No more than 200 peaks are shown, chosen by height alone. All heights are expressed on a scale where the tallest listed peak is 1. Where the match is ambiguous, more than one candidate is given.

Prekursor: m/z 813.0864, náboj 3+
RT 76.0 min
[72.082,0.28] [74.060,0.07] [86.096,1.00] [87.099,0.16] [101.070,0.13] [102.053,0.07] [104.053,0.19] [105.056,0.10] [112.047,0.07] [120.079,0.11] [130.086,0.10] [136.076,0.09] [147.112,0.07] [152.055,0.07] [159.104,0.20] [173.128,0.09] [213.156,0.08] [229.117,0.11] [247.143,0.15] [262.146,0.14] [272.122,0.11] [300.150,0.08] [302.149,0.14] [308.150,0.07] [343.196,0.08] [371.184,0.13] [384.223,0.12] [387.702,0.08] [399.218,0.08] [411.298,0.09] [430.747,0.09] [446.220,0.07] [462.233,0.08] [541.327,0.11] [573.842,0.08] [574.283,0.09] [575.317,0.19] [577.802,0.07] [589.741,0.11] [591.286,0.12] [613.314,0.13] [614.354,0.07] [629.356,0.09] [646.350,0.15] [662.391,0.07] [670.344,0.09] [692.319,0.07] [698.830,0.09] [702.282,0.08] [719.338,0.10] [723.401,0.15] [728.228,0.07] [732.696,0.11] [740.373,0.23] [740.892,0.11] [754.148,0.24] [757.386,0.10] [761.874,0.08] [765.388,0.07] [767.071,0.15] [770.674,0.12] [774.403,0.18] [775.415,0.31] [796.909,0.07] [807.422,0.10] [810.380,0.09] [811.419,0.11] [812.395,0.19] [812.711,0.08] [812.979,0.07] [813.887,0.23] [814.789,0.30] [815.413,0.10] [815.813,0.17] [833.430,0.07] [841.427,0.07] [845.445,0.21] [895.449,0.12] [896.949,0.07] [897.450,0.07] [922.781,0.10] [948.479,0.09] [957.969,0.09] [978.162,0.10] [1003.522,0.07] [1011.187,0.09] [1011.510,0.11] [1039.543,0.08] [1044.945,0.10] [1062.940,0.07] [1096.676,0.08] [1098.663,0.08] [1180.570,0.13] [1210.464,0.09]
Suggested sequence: LSIGIEHSDDIIADLAQALEASR
Chance of being right: 90%
PTMs: none; Calculated mass: 2436.2496 Da; Mass error: -5.0 ppm; Bonds covered: 8 of 22; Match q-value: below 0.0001; From protein: O-acetylhomoserine (Thiol)-lyase (PP_2528, Q88JW9); Location: 402-424; Observed mass: 2436.237 Da; Order taken from the database: L1-I11, I12-D14, E20-A21, S22-R23
Annotated peaks: 86.096 -> imm L/I, 740.373 -> b14(2+), 845.445 -> y8, 575.317 -> y5, 774.403 -> y7, 87.099 -> imm L/I isotope, 646.350 -> y6, 262.146 -> y2, 101.070 -> imm Q, 1180.570 -> b11, 384.223 -> internal-LAQA, 807.422 -> precursor-NH3(3+), 757.386 -> y7-NH3, 629.356 -> y12(2+), 173.128 -> a2, 462.233 -> y4, 387.702 -> y7(2+), 796.909 -> b15(2+)

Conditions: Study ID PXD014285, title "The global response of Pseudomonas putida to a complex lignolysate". The sample was sourced from Pseudomonas putida KT2440. Conditions of this sample: strain: KT2440; material: cell pellet; time: 10 hours. The digest was prepared with trypsin. The measurements were made on 6550 iFunnel Q-TOF LC/MS.